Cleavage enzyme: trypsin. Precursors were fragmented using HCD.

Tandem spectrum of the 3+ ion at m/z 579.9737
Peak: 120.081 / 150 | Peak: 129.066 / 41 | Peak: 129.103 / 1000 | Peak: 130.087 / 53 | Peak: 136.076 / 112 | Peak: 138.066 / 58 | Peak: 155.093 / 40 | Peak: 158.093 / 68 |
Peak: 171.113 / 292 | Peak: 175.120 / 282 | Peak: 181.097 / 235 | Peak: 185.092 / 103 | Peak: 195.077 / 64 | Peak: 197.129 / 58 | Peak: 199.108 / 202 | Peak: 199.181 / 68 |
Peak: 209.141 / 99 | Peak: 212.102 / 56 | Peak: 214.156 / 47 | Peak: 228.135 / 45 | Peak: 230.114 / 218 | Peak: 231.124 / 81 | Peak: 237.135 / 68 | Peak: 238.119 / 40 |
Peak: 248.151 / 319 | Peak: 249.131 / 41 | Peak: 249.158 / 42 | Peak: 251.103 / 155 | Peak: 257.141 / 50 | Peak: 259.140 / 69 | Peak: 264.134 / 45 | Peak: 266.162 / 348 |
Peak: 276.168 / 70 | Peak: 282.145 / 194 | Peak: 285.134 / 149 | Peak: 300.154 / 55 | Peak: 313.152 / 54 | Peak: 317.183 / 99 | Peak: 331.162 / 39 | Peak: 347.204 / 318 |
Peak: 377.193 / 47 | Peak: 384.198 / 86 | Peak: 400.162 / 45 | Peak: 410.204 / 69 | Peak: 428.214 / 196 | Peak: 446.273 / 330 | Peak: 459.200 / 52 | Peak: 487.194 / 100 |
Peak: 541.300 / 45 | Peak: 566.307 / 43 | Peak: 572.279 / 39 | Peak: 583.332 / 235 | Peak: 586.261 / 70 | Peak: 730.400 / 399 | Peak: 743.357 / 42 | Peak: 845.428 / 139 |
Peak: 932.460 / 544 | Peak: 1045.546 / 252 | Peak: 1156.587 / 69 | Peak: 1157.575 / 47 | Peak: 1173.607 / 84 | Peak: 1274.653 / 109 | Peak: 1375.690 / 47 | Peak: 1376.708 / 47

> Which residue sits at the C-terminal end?
R = arginine.

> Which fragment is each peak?
932.460 = y8, 730.400 = y6, 266.162 = b2, 446.273 = y4, 248.151 = b2-H2O, 347.204 = y3, 171.113 = int VA, 175.120 = y1, 1045.546 = y9, 583.332 = y5, 181.097 = int PT-H2O, 230.114 = int TQ, 199.108 = int PT, 428.214 = int PTTQ, 282.145 = int PTT-H2O, 120.081 = imm(F), 285.134 = int FH, 845.428 = y7, 1274.653 = y11, 487.194 = int SDFH, 209.141 = int HV-CO, 1173.607 = y10, 276.168 = y2, 259.140 = y2-NH3, 1156.587 = y10-NH3, 237.135 = int HV, 158.093 = y1-NH3, 212.102 = int TQ-H2O, 300.154 = int PTT, 313.152 = int TTQ-H2O, 257.141 = int FH-CO, 1375.690 = y12, 541.300 = int PTTQI, 400.162 = int DFH, 566.307 = y5-NH3, 331.162 = int TTQ

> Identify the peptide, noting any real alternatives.
HKPTTQISDFHVATR [confident]

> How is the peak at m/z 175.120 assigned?
Assignment for m/z 175.120: y1, i.e. the last residue (R), charge 1+.

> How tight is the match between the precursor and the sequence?
Calculation gives m/z 579.9725, hence an error of +2.0 ppm.

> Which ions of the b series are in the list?
b2.

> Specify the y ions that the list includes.
y1, y2, y3, y4, y5, y6, y7, y8, y9, y10, y11 and y12.